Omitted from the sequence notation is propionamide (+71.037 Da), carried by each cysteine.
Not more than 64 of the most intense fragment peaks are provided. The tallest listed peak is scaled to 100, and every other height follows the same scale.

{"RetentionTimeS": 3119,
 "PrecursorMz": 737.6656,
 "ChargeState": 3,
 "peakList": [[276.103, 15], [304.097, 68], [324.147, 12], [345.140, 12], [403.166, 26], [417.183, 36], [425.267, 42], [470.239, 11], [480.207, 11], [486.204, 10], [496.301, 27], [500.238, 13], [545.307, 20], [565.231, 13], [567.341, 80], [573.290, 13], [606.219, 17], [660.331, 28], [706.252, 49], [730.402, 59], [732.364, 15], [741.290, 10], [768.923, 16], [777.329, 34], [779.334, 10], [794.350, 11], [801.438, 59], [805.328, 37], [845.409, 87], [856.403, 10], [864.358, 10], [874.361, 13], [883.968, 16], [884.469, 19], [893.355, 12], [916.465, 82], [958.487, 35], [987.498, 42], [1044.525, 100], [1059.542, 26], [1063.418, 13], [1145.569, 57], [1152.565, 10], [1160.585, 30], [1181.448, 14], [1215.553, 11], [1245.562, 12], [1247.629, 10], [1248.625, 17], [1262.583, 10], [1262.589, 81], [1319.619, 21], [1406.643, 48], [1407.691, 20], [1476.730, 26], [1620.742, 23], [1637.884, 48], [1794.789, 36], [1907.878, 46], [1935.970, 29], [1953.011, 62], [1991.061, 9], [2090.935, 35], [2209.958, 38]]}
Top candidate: CELCDVSCTGADAYAAHIR
Estimated probability: 0.99
Not ruled out: nothing close
Formula: C90H143N27O32S3
Precursor mass error: +8.8 ppm
Backbone bonds with an ion: 15 of 18
Source protein: Zinc finger RNA-binding protein (ZFR, Q96KR1)
Residues whose order the peaks leave open: C1-E2, H17-R19
Ions assigned: 425.267 = y3, 496.301 = y4, 567.341 = y5, 730.402 = y6, 801.438 = y7, 916.465 = y8, 987.498 = y9, 1044.525 = y10, 1145.569 = y11, 573.290 = y11^2, 1319.619 = y12, 1406.643 = y13, 1620.742 = y15, 1794.789 = y16, 1907.878 = y17, 304.097 = b2, 417.183 = b3, 706.252 = b5, 805.328 = b6, 276.103 = a2, 777.329 = a6, 345.140 = int. TGAD, 403.166 = int. LCD

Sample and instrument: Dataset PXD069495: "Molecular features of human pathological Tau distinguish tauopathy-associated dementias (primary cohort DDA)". The sample derives from Homo sapiens. The proteins were cleaved with trypsin. The experiment used timsTOF Pro as its mass spectrometer.